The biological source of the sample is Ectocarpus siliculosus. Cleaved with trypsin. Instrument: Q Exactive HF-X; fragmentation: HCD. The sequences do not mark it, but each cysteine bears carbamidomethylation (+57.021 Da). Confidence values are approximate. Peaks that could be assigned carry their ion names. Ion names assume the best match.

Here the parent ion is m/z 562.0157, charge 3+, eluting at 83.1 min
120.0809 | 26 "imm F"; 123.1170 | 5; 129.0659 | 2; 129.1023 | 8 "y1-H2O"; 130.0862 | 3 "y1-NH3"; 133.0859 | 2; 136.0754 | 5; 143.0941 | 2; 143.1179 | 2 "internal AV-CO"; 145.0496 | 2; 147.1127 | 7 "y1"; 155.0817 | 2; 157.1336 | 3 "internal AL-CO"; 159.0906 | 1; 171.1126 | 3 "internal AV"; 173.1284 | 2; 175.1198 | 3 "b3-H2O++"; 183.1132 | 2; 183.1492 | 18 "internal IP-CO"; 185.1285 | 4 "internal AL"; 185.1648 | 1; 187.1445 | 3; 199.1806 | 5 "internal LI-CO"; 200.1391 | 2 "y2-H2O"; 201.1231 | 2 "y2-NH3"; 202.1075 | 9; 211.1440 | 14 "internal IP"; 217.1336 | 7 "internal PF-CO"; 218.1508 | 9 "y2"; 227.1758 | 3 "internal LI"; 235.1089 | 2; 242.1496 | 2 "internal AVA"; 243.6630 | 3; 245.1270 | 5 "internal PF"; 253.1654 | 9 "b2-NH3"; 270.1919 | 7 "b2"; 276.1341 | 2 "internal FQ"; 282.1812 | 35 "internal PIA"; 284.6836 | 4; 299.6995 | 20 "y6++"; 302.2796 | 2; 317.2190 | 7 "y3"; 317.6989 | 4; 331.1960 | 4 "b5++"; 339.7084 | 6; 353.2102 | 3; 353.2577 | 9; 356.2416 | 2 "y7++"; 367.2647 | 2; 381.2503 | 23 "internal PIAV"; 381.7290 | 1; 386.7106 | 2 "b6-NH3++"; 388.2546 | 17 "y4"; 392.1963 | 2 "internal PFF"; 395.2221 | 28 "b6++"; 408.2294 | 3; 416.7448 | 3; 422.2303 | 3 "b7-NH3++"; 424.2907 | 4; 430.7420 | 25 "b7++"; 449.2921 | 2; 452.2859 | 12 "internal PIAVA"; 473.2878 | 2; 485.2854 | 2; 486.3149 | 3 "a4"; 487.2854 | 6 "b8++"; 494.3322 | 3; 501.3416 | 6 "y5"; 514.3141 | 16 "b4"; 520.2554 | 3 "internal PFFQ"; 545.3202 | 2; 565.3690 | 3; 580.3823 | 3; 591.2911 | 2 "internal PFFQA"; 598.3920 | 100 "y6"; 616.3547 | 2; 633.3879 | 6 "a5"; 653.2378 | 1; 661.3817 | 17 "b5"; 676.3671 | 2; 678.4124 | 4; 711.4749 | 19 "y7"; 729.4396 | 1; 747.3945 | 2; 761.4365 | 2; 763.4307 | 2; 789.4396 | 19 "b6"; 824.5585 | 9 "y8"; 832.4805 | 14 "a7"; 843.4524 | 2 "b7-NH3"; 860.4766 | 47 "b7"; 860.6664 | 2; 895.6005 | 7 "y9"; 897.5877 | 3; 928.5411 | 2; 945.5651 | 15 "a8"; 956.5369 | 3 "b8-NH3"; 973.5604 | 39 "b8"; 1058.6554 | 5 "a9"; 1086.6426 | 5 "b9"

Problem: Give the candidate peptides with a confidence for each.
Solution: IRPFFQALIPIAVAK (near certain)

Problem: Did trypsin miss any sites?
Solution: There are none.

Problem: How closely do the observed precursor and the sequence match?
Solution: Referenced to the computed m/z of 562.0151, the error is +1.0 ppm.